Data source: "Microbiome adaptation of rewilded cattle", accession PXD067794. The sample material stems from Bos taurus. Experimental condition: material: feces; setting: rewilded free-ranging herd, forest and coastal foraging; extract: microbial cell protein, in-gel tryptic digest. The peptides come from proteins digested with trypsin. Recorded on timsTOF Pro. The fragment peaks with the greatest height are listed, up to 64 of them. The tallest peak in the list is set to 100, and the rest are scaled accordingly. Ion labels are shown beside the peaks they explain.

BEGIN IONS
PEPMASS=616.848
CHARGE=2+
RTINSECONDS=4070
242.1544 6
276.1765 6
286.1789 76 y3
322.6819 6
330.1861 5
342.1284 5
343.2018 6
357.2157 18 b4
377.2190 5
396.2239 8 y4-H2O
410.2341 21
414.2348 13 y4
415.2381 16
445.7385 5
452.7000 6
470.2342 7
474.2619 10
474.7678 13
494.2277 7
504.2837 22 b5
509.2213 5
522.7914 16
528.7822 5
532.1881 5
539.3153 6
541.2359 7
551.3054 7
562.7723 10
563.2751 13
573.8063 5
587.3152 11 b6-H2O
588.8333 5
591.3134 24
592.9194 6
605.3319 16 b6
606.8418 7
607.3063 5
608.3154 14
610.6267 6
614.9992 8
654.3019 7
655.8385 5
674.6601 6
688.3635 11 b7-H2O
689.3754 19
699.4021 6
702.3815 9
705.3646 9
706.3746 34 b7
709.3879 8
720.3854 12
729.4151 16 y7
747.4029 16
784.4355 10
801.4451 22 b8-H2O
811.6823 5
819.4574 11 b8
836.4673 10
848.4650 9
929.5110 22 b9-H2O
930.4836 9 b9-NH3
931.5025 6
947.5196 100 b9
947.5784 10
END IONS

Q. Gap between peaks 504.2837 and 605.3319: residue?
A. The spacing of 101.0482 matches threonine (T), whose residue mass is 101.0477.

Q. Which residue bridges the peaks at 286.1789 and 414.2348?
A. The residue mass of glutamine (Q) is 128.0586, which matches the gap of 128.0559.

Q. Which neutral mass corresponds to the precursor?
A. By the relation M = (m/z − 1.00728) × 2, M is 1231.681 Da.

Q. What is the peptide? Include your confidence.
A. VTGVFTTLQPLG [very high]

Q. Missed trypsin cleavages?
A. No site was missed.

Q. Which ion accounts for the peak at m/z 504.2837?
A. That peak, m/z 504.2837, is b5: the first 5 residues (VTGVF), charge 1+.